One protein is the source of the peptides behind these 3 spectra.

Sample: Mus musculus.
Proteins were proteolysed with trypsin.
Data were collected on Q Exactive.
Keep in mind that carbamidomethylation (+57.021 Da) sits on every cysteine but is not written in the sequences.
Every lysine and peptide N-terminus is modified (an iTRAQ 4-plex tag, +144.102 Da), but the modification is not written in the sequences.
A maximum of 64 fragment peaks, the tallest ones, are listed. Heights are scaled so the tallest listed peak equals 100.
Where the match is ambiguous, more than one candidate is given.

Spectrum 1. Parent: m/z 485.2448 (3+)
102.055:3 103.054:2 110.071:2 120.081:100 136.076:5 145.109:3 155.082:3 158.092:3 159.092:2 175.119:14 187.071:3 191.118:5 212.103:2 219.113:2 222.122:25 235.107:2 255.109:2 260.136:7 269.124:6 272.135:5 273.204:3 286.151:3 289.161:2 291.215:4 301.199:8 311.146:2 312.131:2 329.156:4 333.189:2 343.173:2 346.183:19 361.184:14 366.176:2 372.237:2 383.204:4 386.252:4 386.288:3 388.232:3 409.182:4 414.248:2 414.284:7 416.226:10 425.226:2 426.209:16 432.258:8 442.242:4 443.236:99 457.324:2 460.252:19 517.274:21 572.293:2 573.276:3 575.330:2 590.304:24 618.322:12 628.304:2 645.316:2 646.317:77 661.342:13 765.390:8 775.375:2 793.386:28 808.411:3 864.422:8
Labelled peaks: 175.12 [y1], 289.16 [y2], 346.18 [y3], 443.24 [y4], 222.12 [y4++], 590.30 [y5], 661.34 [y6], 808.41 [y7], 260.14 [b1], 361.18 [b2], 460.25 [b3], 517.27 [b4], 646.32 [b5], 793.39 [b6], 864.42 [b7], 158.09 [y1-NH3], 272.14 [y2-NH3], 329.16 [y3-NH3], 425.23 [y4-H2O], 426.21 [y4-NH3], 573.28 [y5-NH3], 343.17 [b2-H2O], 442.24 [b3-H2O], 628.30 [b5-H2O], 775.38 [b6-H2O], 333.19 [a2], 432.26 [a3], 618.32 [a5], 765.39 [a6], 155.08 [int(PG)], 187.07 [int(GE)], 191.12 [int(FA-CO)], 219.11 [int(FA)], 269.12 [int(PGN)], 102.06 [imm(E)], 120.08 [imm(F)], 145.11 [tag ion]
First choice: DTVGEFAFPGNR, probability 99%

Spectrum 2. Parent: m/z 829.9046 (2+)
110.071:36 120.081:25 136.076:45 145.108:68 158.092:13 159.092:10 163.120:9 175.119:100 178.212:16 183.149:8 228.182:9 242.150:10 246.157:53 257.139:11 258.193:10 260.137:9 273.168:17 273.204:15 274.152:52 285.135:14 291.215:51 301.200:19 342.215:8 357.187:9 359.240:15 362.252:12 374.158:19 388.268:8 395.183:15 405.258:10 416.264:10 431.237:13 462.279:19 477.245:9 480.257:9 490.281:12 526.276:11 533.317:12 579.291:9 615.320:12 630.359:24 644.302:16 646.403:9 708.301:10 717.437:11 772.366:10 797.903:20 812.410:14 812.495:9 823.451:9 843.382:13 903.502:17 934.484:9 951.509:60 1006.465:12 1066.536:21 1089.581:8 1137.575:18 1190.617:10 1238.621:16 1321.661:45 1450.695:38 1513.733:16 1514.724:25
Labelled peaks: 175.12 [y1], 246.16 [y2], 359.24 [y3], 490.28 [y4], 823.45 [y7], 951.51 [y8], 1066.54 [y9], 1137.58 [y10], 1238.62 [y11], 274.15 [b1], 708.30 [b5], 1006.47 [b8], 158.09 [y1-NH3], 342.22 [y3-NH3], 934.48 [y8-NH3], 1321.66 [y12-CH4SO], 357.19 [b2-CH4SO], 644.30 [b5-CH4SO], 797.90 [prec-CH4SO++], 136.08 [imm(Y)], 145.11 [tag ion]
First choice: EM(+15.99)TADQGLYMLAR, probability 99%

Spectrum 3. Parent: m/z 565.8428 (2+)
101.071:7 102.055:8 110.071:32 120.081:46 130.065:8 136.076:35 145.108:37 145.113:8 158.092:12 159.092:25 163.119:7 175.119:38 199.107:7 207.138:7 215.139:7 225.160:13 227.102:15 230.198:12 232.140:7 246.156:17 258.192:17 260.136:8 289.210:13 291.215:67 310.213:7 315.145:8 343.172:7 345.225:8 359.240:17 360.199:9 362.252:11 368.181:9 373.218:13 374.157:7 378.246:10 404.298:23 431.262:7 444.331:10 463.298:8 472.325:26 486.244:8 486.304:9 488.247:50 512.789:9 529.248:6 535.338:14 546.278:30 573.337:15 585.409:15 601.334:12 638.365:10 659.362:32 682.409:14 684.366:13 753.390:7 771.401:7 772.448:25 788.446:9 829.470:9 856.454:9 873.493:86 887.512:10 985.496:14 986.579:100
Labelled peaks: 175.12 [y1], 232.14 [y2], 360.20 [y3], 546.28 [y4], 659.36 [y5], 772.45 [y6], 873.49 [y7], 258.19 [b1], 359.24 [b2], 472.33 [b3], 585.41 [b4], 158.09 [y1-NH3], 343.17 [y3-NH3], 529.25 [y4-NH3], 230.20 [a1], 444.33 [a3], 101.07 [imm(Q)], 159.09 [imm(W)], 145.11 [tag ion]
First choice: LTLLWQGR, probability 99%

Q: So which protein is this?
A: Epididymal-specific lipocalin-8 (Lcn8, Q924P3).

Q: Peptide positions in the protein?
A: DTVGEFAFPGNR (90-101), LTLLWQGR (118-125), EMTADQGLYMLAR (150-162).

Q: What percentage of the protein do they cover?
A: Of the 175 residues in the protein, the peptides cover 33, or 19%.